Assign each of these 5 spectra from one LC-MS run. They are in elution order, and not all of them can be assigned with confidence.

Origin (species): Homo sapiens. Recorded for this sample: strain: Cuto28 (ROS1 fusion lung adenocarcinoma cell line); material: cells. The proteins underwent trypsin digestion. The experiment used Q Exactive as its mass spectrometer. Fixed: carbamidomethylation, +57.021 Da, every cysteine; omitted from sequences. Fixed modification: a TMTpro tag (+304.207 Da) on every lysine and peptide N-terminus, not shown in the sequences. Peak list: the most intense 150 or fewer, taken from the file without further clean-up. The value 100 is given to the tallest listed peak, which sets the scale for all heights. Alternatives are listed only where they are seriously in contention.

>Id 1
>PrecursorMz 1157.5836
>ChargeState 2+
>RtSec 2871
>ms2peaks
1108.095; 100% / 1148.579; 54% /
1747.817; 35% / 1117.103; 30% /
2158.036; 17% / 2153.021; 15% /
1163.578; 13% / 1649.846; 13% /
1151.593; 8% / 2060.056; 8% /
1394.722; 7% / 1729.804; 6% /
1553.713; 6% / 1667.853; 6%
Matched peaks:
1163.578  y(6)
1553.713  y(10)
1747.817  y(12)
1151.593  b(8)
1394.722  b(10)
1729.804  y(12)-H2O
1148.579  precursor-H2O++
Peptide matches: {"YVPPSSTDRSPY[Phospho]EK": 0.90}
Modified residues: phosphorylation on Y12
Calculated mass: 2313.1539 Da
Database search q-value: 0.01
Source protein: Mucin-1 (MUC1, P15941)
Measured neutral mass: 2313.153 Da

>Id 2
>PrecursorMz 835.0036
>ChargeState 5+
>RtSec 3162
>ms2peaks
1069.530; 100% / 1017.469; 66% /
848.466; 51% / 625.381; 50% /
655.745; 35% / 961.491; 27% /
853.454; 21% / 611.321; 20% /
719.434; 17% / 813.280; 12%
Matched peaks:
625.381  y(3)
611.321  y(9)++
1017.469  y(15)++
848.466  b(5)
853.454  b(13)++
961.491  b(15)++
1069.530  b(17)++
Peptide matches: {"LATEEPPPRSPPESESEPY[Phospho]TFSHPNNGDVSSK": 0.55}
Measured neutral mass: 4169.982 Da

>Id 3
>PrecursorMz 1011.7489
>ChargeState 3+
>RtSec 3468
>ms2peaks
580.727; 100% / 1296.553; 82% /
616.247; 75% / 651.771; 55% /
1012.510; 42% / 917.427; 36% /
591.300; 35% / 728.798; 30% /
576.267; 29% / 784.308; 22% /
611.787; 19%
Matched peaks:
1296.553  y(11)
728.798  y(12)++
591.300  b(4)
917.427  b(8)
784.308  y(14)-NH3++
Peptide matches: {"DGGGPGGDY[Phospho]AAM[Oxidation]GACPASEQGYEEMR": 0.55}
Measured neutral mass: 3032.225 Da

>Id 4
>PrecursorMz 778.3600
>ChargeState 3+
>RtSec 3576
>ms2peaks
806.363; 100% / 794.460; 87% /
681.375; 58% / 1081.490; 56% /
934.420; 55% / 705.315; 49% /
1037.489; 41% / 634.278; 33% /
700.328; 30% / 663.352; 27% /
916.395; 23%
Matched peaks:
634.278  y(5)
705.315  y(6)
806.363  y(7)
934.420  y(8)
1081.490  y(9)
681.375  b(4)
794.460  b(5)
1037.489  b(6)
Peptide matches: {"STSTLY[Phospho]SQFQTAESENR": 0.95}
Modified residues: phosphorylation on Y6
Calculated mass: 2332.0545 Da
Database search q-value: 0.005
Source protein: Myotubularin-related protein 5 (SBF1, O95248)
Measured neutral mass: 2332.058 Da

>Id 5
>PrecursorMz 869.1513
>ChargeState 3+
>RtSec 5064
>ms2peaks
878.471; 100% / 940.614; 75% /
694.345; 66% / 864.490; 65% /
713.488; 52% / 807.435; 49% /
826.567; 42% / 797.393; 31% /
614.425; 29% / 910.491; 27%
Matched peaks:
694.345  y(2)
807.435  y(3)
878.471  y(4)
614.425  b(3)
713.488  b(4)
826.567  b(5)
940.614  b(6)
Peptide matches: {"VPIVINPNAYDNLAIY[Phospho]K": 0.90}
Modified residues: phosphorylation on Y16
Calculated mass: 2604.4214 Da
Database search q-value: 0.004
Source protein: Inactive tyrosine-protein kinase PEAK1 (PEAK1, Q9H792)
Measured neutral mass: 2604.432 Da